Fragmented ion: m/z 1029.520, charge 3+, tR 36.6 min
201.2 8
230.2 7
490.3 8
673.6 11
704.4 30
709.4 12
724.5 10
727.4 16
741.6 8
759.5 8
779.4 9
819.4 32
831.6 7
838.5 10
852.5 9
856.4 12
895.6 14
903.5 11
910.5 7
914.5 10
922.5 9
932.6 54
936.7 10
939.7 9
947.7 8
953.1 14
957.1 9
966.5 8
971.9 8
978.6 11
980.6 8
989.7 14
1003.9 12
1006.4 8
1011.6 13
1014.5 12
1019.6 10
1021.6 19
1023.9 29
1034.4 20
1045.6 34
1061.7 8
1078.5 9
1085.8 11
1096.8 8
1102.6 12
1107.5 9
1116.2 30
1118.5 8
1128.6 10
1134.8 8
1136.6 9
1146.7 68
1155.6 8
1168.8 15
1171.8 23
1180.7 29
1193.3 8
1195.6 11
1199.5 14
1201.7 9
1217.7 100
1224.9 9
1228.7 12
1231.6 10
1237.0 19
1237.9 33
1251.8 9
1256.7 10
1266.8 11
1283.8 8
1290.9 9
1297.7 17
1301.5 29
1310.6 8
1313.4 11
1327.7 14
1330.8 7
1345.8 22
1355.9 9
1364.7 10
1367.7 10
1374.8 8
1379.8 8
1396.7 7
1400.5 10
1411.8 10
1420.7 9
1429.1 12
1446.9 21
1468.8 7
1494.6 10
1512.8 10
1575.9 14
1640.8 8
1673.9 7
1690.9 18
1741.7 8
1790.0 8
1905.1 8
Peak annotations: 201.2 a2, 490.3 y4, 673.6 y12^2+, 704.4 y6, 709.4 b6-18, 727.4 b6, 779.4 y14-18^2+, 819.4 y7, 838.5 b7-18, 856.4 b7, 895.6 y16^2+, 932.6 y8, 953.1 y17^2+, 971.9 b25^3+, 1019.6 b8, 1021.6 b17^2+, 1023.9 prec-18^3+, 1045.6 y9, 1078.5 b18^2+, 1116.2 y19^2+, 1128.6 y10-18, 1134.8 b19^2+, 1146.7 y10, 1171.8 y20-18^2+, 1180.7 y20^2+, 1217.7 y11, 1237.0 y21^2+, 1297.7 b10, 1301.5 y22^2+, 1345.8 y12, 1396.7 b11, 1420.7 y24-18^2+, 1446.9 y13, 1575.9 y14, 1640.8 b13, 1673.9 y15-17, 1690.9 y15, 1741.7 b14, 1790.0 y16, 1905.1 y17
Suggested sequence: EVEQKLEYYDVDETKATILDTLSVER, confident
Explained intensity: 57%
Bonds covered: 19 of 25
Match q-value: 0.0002
Order not fixed by the main ion series: E1-Q4, T21-L22, S23-E25

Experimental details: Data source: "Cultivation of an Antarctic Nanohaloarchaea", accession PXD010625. Cell pellet bead-beaten in RIPA buffer; proteins separated on 3-8% Tris-acetate gel, silver-stained, sliced by size range, reduced, alkylated, trypsin-digested in gel; nanoLC-MS/MS on Orbitrap Fusion Lumos. Sample details: run type: fraction series; organism: Candidatus Nanohaloarchaeum antarcticus with Halorubrum lacusprofundi (enrichment co-culture); material: cells (whole cell protein extract); extract: SDS-PAGE gel slice, in-gel trypsin digest; fraction: gel slice below 52 kDa. enzyme=trypsin. Spectrometer: Orbitrap Fusion Lumos. MS2 resolution: low (0.5 m/z tolerance).